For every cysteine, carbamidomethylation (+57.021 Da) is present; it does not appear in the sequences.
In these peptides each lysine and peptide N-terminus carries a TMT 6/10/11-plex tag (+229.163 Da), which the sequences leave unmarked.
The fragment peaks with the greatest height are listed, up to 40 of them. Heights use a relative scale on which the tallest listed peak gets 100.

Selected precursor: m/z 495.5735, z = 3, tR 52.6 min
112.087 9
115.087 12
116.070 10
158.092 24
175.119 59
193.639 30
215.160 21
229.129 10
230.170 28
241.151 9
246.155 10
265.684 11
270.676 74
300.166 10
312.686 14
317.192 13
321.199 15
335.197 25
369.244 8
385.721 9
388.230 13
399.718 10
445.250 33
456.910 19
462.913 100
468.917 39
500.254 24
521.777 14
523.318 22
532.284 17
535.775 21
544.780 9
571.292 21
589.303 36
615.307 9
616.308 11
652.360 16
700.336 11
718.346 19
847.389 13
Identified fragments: prec-H3PO4+++ = 462.913, b3-H3PO4++ = 270.676, y1 = 175.119, y7 = 589.303, y5 = 445.250, b1++ = 193.639, whole tag = 230.170, b4-H3PO4++ = 335.197, b8-H3PO4++ = 500.254, y1-NH3 = 158.092, b9-H3PO4++ = 535.775, y7-H2O = 571.292, y8 = 718.346, y6 = 532.284, y4 = 388.230, y3 = 317.192, y9 = 847.389, y8-H2O = 700.336, y2-NH3 = 229.129, b5-H3PO4++ = 399.718, y3-NH3 = 300.166, y2 = 246.155, R-NH3 immonium = 112.087
ID: RAT[+79.9663]EEGSGAAAR
Conf.: very high, 99%
PTMs: phosphorylation on T3
Error: +0.2 ppm
Intensity explained: 71%
Bond coverage: 10 of 11
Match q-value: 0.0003

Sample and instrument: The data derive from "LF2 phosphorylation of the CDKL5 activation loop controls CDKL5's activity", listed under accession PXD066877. organism=Chlamydomonas reinhardtii. Sample details: method: TMT 6-plex, Q Exactive Plus. The proteins had been digested by trypsin. Method used for fragmentation: HCD.